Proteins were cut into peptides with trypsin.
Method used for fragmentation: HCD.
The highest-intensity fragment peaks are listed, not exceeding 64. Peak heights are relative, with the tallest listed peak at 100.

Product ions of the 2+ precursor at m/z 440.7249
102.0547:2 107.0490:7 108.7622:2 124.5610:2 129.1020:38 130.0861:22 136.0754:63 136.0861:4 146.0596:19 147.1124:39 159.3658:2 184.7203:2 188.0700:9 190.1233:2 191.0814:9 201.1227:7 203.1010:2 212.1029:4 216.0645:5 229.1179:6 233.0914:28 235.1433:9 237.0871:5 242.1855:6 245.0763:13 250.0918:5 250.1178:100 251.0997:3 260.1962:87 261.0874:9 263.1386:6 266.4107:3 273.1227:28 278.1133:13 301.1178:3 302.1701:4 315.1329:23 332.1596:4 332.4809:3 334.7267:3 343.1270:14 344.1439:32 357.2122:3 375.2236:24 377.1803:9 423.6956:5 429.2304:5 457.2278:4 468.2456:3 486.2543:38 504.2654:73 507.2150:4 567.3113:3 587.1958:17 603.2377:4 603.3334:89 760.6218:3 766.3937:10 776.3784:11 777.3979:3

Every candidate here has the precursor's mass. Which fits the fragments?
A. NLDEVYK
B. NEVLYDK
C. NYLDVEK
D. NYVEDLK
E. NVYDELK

D
b and y ions matched: 2 for A, 2 for B, 6 for C, 9 for D and 5 for E.

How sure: firm, 99%
Assignments:
250.1178  a2+
603.3334  y5+
260.1962  y2+
504.2654  y4+
136.0754  imm Y
147.1124  y1+
486.2543  y4-H2O+
129.1020  y1-H2O+
344.1439  VED internal
375.2236  y3+
130.0861  y1-NH3+
245.0763  ED internal
278.1133  b2+
766.3937  y6+
377.1803  b3+
235.1433  YV-CO internal
261.0874  b2-NH3+
201.1227  VE-CO internal
263.1386  YV internal
242.1855  y2-H2O+
229.1179  VE internal
302.1701  y5++
603.2377  b5-H2O+
457.2278  VEDL internal
357.2122  y3-H2O+
102.0547  imm E